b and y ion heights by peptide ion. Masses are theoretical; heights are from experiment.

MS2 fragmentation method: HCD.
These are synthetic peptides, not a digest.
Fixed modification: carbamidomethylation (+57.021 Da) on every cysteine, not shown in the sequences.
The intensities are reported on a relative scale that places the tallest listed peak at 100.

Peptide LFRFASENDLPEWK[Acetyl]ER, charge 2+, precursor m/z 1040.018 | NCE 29
175.119	23 y1+
261.160	4 b2+
304.162	2 y2+
417.261	12 b3+
474.267	4 y3+
564.329	2 b4+
635.366	2 b5+
660.346	30 y4+
722.398	2 b6+
851.441	10 b7+
886.442	25 y6+
888.441	2 b14++
983.476	9 y15++
999.526	90 y7+
1080.511	100 b9+
1114.553	4 y8+
1193.595	20 b10+
1228.596	9 y9+
1419.690	13 b12+
1444.670	5 y11+
1515.707	7 y12+
1662.776	5 y13+

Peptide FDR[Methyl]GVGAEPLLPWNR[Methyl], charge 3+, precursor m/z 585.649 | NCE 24
293.658	22 y4++
350.200	6 y5++
423.709	7 b8++
455.269	22 y7++
472.235	24 b9++
489.257	3 y3+
528.777	27 b10++
585.319	26 b11++
586.310	100 y4+
589.309	1 b5+
699.394	14 y5+
717.368	4 b7+
812.478	3 y6+
846.410	25 b8+
909.531	8 y7+
1056.547	10 b10+
1169.631	6 b11+

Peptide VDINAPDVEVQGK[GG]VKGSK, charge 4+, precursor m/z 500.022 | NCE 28
147.113	7 y1+
215.103	22 b2+
234.145	4 y2+
291.166	14 y3+
328.187	10 b3+
348.877	7 y9+++
380.737	2 y6++
409.248	27 y7++
419.261	7 y4+
424.914	4 y11+++
442.230	16 b4+
473.277	30 y8++
495.607	66 y13+++
513.267	50 b5+
518.330	6 y5+
519.286	4 y14+++
522.812	79 y9++
587.333	75 y10++
610.320	3 b6+
636.867	35 y11++
694.381	50 y12++
725.346	26 b7+
742.907	100 y13++
760.468	3 y6+
778.426	31 y14++
817.489	25 y7+
824.415	9 b8+
835.447	36 y15++
945.548	12 y8+
953.457	7 b9+
1044.616	5 y9+
1173.659	3 y10+

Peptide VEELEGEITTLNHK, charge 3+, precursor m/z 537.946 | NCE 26
147.113	5 y1+
229.118	69 b2+
284.172	5 y2+
306.677	2 y5++
357.201	8 y6++
358.161	12 b3+
398.215	7 y3+
413.743	6 y7++
471.245	3 b4+
506.775	18 y9++
511.299	7 y4+
571.296	28 y10++
600.288	2 b5+
612.346	14 y5+
627.838	36 y11++
657.309	3 b6+
692.359	100 y12++
713.394	28 y6+
756.881	47 y13++
786.352	7 b7+
826.478	10 y7+
955.521	2 y8+
1012.542	10 y9+
1141.585	6 y10+

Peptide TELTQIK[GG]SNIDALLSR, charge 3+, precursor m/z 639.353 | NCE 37
175.119	11 y1+
231.098	89 b2+
262.151	16 y2+
344.182	13 b3+
375.235	22 y3+
445.229	7 b4+
488.319	24 y4+
559.356	66 y5+
573.288	6 b5+
615.844	7 y10++
674.383	100 y6+
686.372	6 b6+
786.939	2 y13++
787.467	25 y7+
901.510	26 y8+
928.510	2 b7+
988.542	79 y9+
1230.680	29 y10+
1343.764	12 y11+

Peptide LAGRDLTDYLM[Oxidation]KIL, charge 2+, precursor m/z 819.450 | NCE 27
245.186	3 y2+
373.281	8 y3+
503.254	3 b9++
520.316	3 y4+
559.796	6 b10++
633.313	8 b11++
697.361	25 b12++
727.410	6 b7+
753.903	100 b13++
762.908	3 y13++
796.464	8 y6+
842.437	19 b8+
1005.500	11 b9+
1118.584	22 b10+
1265.620	25 b11+
1393.714	6 b12+

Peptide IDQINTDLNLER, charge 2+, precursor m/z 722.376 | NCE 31
175.119	11 y1+
229.118	21 b2+
304.162	9 y2+
357.177	85 b3+
417.246	7 y3+
470.261	7 b4+
531.289	15 y4+
584.304	2 b5+
644.373	24 y5+
685.352	3 b6+
759.400	26 y6+
860.447	35 y7+
974.490	100 y8+
1087.574	39 y9+
1215.633	8 y10+
1330.660	8 y11+

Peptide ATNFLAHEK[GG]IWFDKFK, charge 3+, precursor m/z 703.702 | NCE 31
147.113	40 y1+
173.092	51 b2+
287.135	20 b3+
294.181	28 y2+
422.276	46 y3+
434.203	9 b4+
435.729	9 y6++
537.303	21 y4+
547.287	7 b5+
677.861	7 y9++
684.372	45 y5+
746.391	50 y10++
781.909	76 y11++
838.451	77 y12++
844.415	15 b13++
870.451	70 y6+
911.986	89 y13++
969.007	100 y14++
983.535	25 y7+
1019.531	17 y15++
1354.715	10 y9+

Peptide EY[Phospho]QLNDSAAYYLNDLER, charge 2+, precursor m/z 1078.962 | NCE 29
175.119	22 y1+
373.080	15 b2+
417.246	17 y3+
501.138	46 b3+
532.273	10 y4+
614.222	18 b4+
646.315	45 y5+
728.265	6 b5+
759.400	55 y6+
922.463	100 y7+
1085.526	86 y8+
1156.563	91 y9+
1227.600	49 y10+
1314.632	60 y11+
1429.659	33 y12+
1543.702	66 y13+
1656.786	43 y14+

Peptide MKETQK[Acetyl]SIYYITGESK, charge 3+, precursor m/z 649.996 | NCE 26
147.113	2 y1+
234.145	10 y2+
317.674	2 y6++
394.702	12 b6++
399.206	6 y7++
420.209	24 y4+
438.218	17 b7++
494.760	6 b8++
521.257	59 y5+
576.292	13 b9++
618.292	6 b5+
634.341	66 y6+
657.824	9 b10++
665.848	2 y11++
714.366	2 b11++
764.889	2 b12++
788.397	11 b6+
797.404	78 y7+
875.429	30 b7+
960.467	100 y8+
988.513	41 b8+
1073.551	10 y9+
1151.577	20 b9+
1160.583	8 y10+
1314.640	7 b10+

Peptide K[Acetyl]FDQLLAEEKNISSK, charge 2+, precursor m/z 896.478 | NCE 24
234.145	44 y2+
318.181	14 b2+
321.177	62 y3+
433.208	37 b3+
548.304	22 y5+
561.267	44 b4+
674.351	42 b5+
680.378	18 y12++
737.891	19 y13++
787.435	44 b6+
805.441	29 y7+
934.484	43 y8+
1005.521	100 y9+
1118.605	77 y10+
1231.689	19 y11+
1471.779	24 b12+
1474.775	21 y13+

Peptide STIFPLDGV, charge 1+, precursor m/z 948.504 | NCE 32
189.087	3 b2+
290.135	24 y3+
302.171	13 b3+
403.219	18 y4+
449.239	3 b4+
500.271	100 y5+
546.292	3 b5+
647.340	21 y6+